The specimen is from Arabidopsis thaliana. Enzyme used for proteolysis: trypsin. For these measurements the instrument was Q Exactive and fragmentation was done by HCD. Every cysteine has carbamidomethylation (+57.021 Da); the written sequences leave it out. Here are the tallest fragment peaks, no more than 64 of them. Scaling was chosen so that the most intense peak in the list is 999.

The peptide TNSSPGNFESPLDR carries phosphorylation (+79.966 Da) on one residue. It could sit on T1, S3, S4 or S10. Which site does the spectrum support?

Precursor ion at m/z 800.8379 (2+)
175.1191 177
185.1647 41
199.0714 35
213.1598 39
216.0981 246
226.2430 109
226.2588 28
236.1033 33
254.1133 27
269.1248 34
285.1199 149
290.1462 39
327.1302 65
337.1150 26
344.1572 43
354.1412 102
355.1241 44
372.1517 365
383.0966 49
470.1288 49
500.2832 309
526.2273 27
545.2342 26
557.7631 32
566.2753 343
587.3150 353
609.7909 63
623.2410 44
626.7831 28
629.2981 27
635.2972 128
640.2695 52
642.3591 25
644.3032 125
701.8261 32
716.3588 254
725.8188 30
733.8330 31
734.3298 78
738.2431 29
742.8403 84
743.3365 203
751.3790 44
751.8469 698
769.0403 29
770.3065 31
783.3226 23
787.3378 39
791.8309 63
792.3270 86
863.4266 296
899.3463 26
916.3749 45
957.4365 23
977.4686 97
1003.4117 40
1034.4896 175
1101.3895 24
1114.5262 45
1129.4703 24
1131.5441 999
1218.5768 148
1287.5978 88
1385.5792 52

TNS[Phospho]SPGNFESPLDR, with S3 as the site. It is S3, and not S4, that fits b3 at 383.0966, y11++ at 609.7909 and y11 at 1218.5768. ion(s): b2 at 216.0981 and y12 at 1385.5792 | fits: S3 | does not fit: T1. The site that agrees with y10++ at 566.2753, y5 at 587.3150 and y10 at 1131.5441 is S3 and not S10.

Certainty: very high
Peak identities: y1 at 175.12, b2-NH3 at 199.07, b2 at 216.10, int(PGN) at 269.12, b3-H3PO4 at 285.12, y2 at 290.15, b4-H3PO4 at 372.15, b3 at 383.10, b4 at 470.13, y4 at 500.28, b6-H3PO4 at 526.23, int(PGNFE) at 545.23, y10-NH3++ at 557.76, y10++ at 566.28, y5 at 587.32, y11++ at 609.79, b7-H3PO4 at 640.27, y12-H3PO4++ at 644.30, y6 at 716.36, b7 at 738.24, parent-H3PO4++ at 751.85, b8-H3PO4 at 787.34, parent-H2O++ at 791.83, parent-NH3++ at 792.33, y7 at 863.43, b9-H3PO4 at 916.37, y8 at 977.47, b10-H3PO4 at 1003.41, y9 at 1034.49, b10 at 1101.39, y10-NH3 at 1114.53, y10 at 1131.54, y11 at 1218.58, y12-H3PO4 at 1287.60, y12 at 1385.58